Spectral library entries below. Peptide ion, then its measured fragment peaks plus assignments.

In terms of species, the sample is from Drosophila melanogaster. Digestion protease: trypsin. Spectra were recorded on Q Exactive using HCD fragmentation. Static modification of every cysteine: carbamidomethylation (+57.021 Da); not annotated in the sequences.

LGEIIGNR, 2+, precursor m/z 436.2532
102.055	29	Imm-E
112.088	8	Imm-R-NH3
120.081	7	?
129.102	14	?
136.076	100	?
143.118	12	a2
147.044	9	?
147.113	16	?
158.093	10	y1-NH3
171.113	39	b2
175.119	47	y1
187.071	10	int(GE)
192.325	8	?
208.692	8	?
215.138	12	?
227.176	8	int(II)
228.296	14	?
233.093	11	?
272.133	10	y2-NH3
286.141	11	?
300.157	41	b3
303.743	9	?
303.777	8	?
310.177	24	?
312.130	10	?
329.156	13	y3-NH3
346.183	54	y3
425.212	10	?
442.243	12	y4-NH3
459.267	63	y4
572.351	34	y5
701.389	17	y6
758.420	51	y7
Reliability: almost certain, 99%

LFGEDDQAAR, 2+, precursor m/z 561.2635
101.072	3	Imm-Q
102.055	7	Imm-E
103.054	4	?
112.087	3	Imm-R-NH3
120.081	100	Imm-F
129.102	3	?
136.076	7	?
158.093	4	y1-NH3
166.050	3	?
171.149	10	?
175.119	19	y1
183.077	5	?
186.091	7	?
199.144	3	?
200.103	10	int(QA)
215.139	3	?
229.131	5	y2-NH3
233.165	7	a2
249.123	30	?
272.135	6	?
274.103	4	?
277.118	11	?
289.162	6	?
328.196	4	?
334.135	3	?
344.167	3	?
357.188	3	?
388.231	7	?
445.252	14	y4
501.318	3	?
529.273	4	?
602.359	5	?
667.324	9	?
675.305	3	y6
715.367	3	?
716.337	3	?
774.396	8	?
861.370	10	y8
925.410	4	?
1008.441	3	y9
Reliability: almost certain, 99%